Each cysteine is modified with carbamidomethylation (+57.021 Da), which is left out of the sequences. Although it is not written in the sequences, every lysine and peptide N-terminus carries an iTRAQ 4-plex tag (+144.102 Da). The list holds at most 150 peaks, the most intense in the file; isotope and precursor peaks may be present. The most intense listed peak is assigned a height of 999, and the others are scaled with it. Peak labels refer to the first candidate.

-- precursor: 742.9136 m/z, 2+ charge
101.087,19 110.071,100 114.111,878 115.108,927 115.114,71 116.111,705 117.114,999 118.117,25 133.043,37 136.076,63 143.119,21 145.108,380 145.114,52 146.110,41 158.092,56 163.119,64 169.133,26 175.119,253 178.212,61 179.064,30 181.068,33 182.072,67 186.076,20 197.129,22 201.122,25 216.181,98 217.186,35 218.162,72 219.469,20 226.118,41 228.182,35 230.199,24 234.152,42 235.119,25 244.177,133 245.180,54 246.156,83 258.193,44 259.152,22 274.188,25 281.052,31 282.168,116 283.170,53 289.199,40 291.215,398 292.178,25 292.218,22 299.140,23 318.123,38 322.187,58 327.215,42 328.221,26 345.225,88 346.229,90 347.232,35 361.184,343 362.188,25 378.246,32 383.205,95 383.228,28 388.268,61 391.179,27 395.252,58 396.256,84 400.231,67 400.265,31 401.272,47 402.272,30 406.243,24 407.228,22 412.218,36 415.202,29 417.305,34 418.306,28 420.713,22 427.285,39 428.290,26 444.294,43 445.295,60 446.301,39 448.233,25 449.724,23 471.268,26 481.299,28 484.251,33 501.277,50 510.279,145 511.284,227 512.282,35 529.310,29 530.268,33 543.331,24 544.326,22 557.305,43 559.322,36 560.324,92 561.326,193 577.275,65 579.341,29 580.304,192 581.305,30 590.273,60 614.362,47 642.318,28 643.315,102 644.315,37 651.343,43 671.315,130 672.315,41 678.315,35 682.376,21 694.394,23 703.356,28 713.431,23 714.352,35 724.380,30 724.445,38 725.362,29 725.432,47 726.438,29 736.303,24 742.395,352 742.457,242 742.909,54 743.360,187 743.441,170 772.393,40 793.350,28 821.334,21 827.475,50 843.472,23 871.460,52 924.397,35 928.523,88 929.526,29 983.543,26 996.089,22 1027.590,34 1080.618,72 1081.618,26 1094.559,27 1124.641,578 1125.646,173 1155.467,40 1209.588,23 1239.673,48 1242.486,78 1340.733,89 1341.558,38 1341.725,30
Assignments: 175.119 [y1 +R], 400.231 [y3 +PQ], 501.277 [y4 +T], 614.362 [y5 +I], 713.431 [y6 +V], 827.475 [y7 +N], 928.523 [y8 +T], 1027.590 [y9 +V], 1124.641 [y10 +P], 1239.673 [y11 +D], 246.156 [b1 +T], 361.184 [b2 +D], 557.305 [b4 +PV], 772.393 [b6 +TN], 871.460 [b7 +V], 158.092 [y1-NH3], 383.205 [y3-NH3], 484.251 [y4-NH3], 218.162 [a1], 529.310 [a4], 843.472 [a7], 742.909 [parent++], 412.218 [int PVTN], 511.284 [int PVTNV], 145.108 [tag ion], 114.111 [tag reporter], 115.108 [tag reporter], 115.114 [tag reporter], 116.111 [tag reporter], 117.114 [tag reporter], 118.117 [tag reporter 13C], 146.110 [tag ion 13C], 362.188 [b2 13C], 929.526 [y8 13C], 1125.646 [y10 13C]
Peptide matches:
* TDPVTNVITPQR - 99%
Modifications: only the fixed ones
Calculated mass: 1483.8116 Da
Mass error: +0.7 ppm
Intensity explained: 51%
Backbone bonds with an ion: 10 of 11
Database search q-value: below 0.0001
Observed mass: 1483.813 Da

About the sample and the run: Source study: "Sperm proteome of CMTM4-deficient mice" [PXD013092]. Species sampled: Mus musculus. The sample: material: sperm; itraq mix: Cmtm4 knockout and wild type. Proteolysis was carried out with trypsin. The experiment used Q Exactive as its mass spectrometer.